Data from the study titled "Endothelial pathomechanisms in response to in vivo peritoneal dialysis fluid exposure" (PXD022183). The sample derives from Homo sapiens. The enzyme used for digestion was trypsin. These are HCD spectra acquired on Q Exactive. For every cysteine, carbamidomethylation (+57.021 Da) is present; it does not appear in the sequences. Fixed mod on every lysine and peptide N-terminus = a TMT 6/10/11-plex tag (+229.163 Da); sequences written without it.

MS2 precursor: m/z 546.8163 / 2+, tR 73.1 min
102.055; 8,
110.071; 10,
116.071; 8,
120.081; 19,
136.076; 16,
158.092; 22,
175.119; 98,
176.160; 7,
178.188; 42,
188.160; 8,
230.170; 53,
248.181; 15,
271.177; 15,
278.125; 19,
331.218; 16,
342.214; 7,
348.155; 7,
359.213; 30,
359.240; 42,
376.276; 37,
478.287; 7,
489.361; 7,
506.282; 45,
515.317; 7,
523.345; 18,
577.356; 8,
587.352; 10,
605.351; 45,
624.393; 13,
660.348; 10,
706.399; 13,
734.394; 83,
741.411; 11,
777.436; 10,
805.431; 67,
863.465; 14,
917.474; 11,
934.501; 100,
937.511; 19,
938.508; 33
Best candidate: EFVEALR (confidence 99%)
PTMs: only the fixed ones
Formula: C47[13C]4H82N11[15N]O14
Cleavages seen: 6 of 6
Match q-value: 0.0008
Protein: Interferon-induced helicase C domain-containing protein 1 (IFIH1, Q9BYX4)
Residues: 78-84
Measured neutral mass: 1091.618 Da
Residues the ladder does not order: none
What each peak is:
m/z 175.119: y1
m/z 359.240: y3
m/z 587.352: y5
m/z 359.213: b1
m/z 506.282: b2
m/z 605.351: b3
m/z 734.394: b4
m/z 805.431: b5
m/z 158.092: y1-NH3
m/z 271.177: y2-NH3
m/z 342.214: y3-NH3
m/z 331.218: a1
m/z 478.287: a2
m/z 577.356: a3
m/z 706.399: a4
m/z 777.436: a5
m/z 102.055: immonium E
m/z 120.081: immonium F
m/z 230.170: cleaved tag